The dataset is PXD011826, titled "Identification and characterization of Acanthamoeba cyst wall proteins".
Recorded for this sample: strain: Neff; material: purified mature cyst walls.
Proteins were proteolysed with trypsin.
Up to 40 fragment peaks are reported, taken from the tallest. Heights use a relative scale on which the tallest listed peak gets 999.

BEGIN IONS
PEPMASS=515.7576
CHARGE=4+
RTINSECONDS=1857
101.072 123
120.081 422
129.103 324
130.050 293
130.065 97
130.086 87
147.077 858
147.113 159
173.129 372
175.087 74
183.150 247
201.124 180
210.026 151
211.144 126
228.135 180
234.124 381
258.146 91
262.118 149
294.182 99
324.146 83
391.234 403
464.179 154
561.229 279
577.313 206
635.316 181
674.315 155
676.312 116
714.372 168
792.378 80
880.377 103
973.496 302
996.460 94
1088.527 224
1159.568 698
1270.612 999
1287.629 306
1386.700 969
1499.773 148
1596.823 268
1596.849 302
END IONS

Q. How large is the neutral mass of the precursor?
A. 2059.001 Da. Working: subtract the proton mass 1.00728 from the m/z, then multiply by 4.

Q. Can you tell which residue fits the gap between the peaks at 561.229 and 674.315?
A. The peaks are 113.086 apart, matching leucine or isoleucine (L/I) with residue mass 113.084.

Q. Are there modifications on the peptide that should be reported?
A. No modification to report.

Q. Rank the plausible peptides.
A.
1) NFSDPIVQADMKHWPFK | confident

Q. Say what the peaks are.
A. imm Q = 101.072, imm F = 120.081, y1-H2O = 129.103, y1-NH3 = 130.086, y1 = 147.113, internal PI-CO = 183.150, internal PI = 211.144, internal VQ = 228.135, a2 = 234.124, b2 = 262.118, y2 = 294.182, internal HW = 324.146, y3 = 391.234, b4 = 464.179, b5 = 561.229, y4 = 577.313, y10-H2O^2 = 635.316, b6 = 674.315, y5 = 714.372, y8 = 1088.527, y9 = 1159.568, y10-NH3 = 1270.612, y10 = 1287.629, y11 = 1386.700, y12 = 1499.773, y13 = 1596.823

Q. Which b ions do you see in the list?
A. b2, b4, b5 and b6.

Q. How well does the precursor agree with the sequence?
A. Referenced to the computed m/z of 515.7569, the error is +1.3 ppm.

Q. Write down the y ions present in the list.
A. y1, y2, y3, y4, y5, y8, y9, y10, y11, y12 and y13.

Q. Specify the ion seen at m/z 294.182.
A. The peak at m/z 294.182 is assigned to y2, which represents the last 2 residues (FK), charge 1+.